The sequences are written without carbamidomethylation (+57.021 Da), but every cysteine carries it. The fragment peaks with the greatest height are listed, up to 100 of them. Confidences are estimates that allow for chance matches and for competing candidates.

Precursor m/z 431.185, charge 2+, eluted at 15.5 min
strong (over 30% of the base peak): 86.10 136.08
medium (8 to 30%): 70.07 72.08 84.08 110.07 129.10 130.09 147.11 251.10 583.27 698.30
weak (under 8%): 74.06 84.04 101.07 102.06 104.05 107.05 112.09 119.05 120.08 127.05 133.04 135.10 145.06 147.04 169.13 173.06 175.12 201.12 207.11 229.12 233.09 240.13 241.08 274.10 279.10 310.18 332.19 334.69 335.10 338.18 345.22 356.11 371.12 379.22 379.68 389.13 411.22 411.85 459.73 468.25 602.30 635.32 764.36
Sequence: YDDGTYK, probability 99%
Mods: none
Intensity explained: 56%
Neutral mass: 860.355 Da
Interpreted peaks: {"74.06": "immonium T", "84.08": "immonium K-NH3", "129.10": "y1-H2O", "130.09": "y1-NH3", "136.08": "immonium Y", "145.06": "DG-CO internal", "147.11": "y1", "173.06": "DG internal", "251.10": "a2", "274.10": "DGT internal", "279.10": "b2", "310.18": "y2", "389.13": "DDGT internal", "411.22": "y3", "468.25": "y4", "583.27": "y5", "698.30": "y6"}

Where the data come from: This sample is of Homo sapiens origin. Sample details: material: peripheral blood mononuclear cell nuclear extract; treatment: none (nuclear proteome); extract: nuclear extract, FASP digest; method: label-free, SAX fractionation; fraction: SAX pH 8. Protein cleavage by trypsin. Fragmentation technique: HCD.